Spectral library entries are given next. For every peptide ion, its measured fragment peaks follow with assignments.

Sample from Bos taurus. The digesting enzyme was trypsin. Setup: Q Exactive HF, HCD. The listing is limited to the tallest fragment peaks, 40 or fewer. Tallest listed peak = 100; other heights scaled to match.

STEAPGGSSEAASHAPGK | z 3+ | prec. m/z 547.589
143.0815	13	int. AA
147.1132	16	y1
161.0930	15	a2
171.0762	20	b2-H2O
189.0875	27	b2
201.0876	9	int. EA
212.1020	14	int. PGG
216.2959	81	?
216.3225	22	?
249.6540	8	?
300.1205	45	b3-H2O
301.1870	48	y3
303.9859	31	?
315.2036	25	?
318.1310	14	b3
372.2231	13	y4
418.2024	22	?
450.0487	10	?
490.6941	19	?
578.2744	15	y13 2+
617.8012	10	y14-H2O 2+
626.8008	100	y14 2+
662.3178	19	y15 2+
666.1878	10	?
667.3566	13	y7
673.3229	11	?
738.3854	11	y8
820.3531	25	?
867.4268	13	y9
918.1423	11	?
952.4143	19	?
982.4219	31	?
1150.5046	12	?
P(correct): 99%